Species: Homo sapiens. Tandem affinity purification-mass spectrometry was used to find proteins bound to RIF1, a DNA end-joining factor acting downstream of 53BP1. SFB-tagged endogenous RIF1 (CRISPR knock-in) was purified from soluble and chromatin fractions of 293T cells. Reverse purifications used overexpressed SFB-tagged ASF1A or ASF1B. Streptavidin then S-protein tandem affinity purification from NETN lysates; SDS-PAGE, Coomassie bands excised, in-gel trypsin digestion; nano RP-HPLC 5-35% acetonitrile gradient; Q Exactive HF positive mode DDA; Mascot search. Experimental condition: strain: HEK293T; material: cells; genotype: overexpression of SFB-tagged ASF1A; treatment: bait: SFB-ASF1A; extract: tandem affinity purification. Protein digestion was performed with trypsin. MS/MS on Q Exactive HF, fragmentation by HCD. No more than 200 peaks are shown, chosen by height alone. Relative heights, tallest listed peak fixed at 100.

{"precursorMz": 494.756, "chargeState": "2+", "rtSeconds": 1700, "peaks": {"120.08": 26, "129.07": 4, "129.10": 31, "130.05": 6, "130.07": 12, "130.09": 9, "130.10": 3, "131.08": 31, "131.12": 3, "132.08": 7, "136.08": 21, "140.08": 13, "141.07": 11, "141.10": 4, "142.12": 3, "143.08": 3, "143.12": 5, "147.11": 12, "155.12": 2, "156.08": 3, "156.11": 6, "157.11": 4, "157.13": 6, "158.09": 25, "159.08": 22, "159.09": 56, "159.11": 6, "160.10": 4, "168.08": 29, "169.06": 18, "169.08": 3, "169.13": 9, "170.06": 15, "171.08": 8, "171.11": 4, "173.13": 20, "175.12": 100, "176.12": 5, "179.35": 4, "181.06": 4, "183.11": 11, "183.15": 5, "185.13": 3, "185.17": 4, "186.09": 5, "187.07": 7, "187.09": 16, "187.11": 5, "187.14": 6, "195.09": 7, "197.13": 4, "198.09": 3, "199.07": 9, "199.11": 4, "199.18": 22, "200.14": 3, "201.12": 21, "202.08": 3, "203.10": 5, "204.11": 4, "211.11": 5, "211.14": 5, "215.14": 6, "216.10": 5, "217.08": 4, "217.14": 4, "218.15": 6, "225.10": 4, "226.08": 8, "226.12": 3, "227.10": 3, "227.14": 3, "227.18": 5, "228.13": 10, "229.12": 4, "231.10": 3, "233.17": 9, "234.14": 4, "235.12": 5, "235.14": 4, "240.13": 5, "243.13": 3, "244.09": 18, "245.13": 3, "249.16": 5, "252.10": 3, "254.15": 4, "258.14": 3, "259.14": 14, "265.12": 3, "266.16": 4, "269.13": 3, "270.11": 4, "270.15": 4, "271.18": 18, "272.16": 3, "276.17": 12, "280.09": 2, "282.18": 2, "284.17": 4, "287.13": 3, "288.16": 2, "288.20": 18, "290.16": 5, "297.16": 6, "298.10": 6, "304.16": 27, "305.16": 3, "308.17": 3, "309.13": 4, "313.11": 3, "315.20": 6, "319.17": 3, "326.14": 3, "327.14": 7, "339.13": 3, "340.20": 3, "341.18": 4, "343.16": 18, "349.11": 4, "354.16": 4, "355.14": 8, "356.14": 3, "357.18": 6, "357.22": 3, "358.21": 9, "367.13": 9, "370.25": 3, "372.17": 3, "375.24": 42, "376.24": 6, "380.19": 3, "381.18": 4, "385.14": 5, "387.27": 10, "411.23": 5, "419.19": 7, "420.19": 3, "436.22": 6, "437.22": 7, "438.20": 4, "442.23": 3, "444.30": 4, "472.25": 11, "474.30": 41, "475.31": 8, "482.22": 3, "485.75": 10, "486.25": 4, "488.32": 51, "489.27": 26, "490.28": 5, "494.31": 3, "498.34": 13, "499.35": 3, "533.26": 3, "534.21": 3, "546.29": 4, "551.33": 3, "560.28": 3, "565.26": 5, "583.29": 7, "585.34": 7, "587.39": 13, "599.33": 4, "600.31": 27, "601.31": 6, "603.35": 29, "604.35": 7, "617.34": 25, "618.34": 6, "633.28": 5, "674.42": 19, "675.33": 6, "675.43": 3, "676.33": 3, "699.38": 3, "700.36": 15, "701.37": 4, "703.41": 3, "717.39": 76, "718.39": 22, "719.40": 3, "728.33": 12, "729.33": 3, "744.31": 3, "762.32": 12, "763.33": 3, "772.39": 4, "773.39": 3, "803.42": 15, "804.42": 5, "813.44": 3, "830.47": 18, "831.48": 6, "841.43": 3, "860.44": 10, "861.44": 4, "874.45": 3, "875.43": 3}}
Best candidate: QGWQNSIR (99%)
Mods: none | Elemental formula: C42H65N15O13 | Share of listed intensity explained: 29%
Peak labels: 157.11 y(1)-H2O | 158.09 a(2) | 159.09 immonium W | 160.10 immonium W M+1 | 168.08 b(2)-H2O | 169.06 b(2)-NH3 | 175.12 y(1) | 176.12 y(1) M+1 | 186.09 b(2) | 271.18 y(2)-NH3 | 288.20 y(2) | 354.16 b(3)-H2O | 355.14 b(3)-NH3 | 356.14 b(3)-NH3 M+1 | 357.22 y(3)-H2O | 358.21 y(3)-NH3 | 372.17 b(3) | 375.24 y(3) | 376.24 y(3) M+1 | 472.25 y(4)-NH3 | 482.22 b(4)-H2O | 485.75 precursor-H2O^2 | 486.25 precursor-H2O^2 M+1 | 489.27 y(4) | 599.33 y(5)-H2O | 600.31 y(5)-NH3 | 601.31 y(5)-NH3 M+1 | 617.34 y(5) | 618.34 y(5) M+1 | 803.42 y(6) | 804.42 y(6) M+1 | 860.44 y(7) | 861.44 y(7) M+1
Probably co-isolated: SAINEVVTR (2+), giving 159.08 b(2) | 272.16 b(3) | 276.17 y(2) | 474.30 y(4) | 603.35 y(5) | 717.39 y(6) | 830.47 y(7)